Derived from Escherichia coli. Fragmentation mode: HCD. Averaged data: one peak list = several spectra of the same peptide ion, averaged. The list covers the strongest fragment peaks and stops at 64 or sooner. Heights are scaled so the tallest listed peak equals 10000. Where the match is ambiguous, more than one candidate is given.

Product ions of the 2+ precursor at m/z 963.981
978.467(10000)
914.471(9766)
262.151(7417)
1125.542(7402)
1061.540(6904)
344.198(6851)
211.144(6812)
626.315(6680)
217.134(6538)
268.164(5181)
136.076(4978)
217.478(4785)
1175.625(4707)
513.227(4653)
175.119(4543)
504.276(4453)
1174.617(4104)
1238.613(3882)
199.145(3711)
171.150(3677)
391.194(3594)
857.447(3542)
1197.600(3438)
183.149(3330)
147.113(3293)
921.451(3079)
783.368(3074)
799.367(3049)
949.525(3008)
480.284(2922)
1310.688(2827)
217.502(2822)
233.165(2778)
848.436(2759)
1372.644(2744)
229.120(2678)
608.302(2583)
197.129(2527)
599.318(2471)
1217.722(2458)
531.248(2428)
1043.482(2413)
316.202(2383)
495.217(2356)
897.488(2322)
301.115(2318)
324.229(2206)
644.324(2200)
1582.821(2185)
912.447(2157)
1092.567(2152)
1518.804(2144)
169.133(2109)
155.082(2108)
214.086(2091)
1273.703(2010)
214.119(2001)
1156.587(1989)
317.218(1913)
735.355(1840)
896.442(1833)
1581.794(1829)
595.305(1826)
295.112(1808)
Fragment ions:
- y1, 147.113
- y3, 317.218
- y4, 480.284
- y5, 595.305
- y7, 783.368
- y8, 896.442
- y9, 1043.482
- y10, 1156.587
- y12, 1372.644
- b2, 155.082
- b3, 268.164
- y10-CH4SO, 1092.567
- immonium Y, 136.076
ID: PGISTVSELM(ox)LGMDYGLK
Chance of being right: 50%
Other candidates: PGISTVSELMLGM(ox)DYGLK 50%
The peaks do not settle the modification site.
Species: Escherichia coli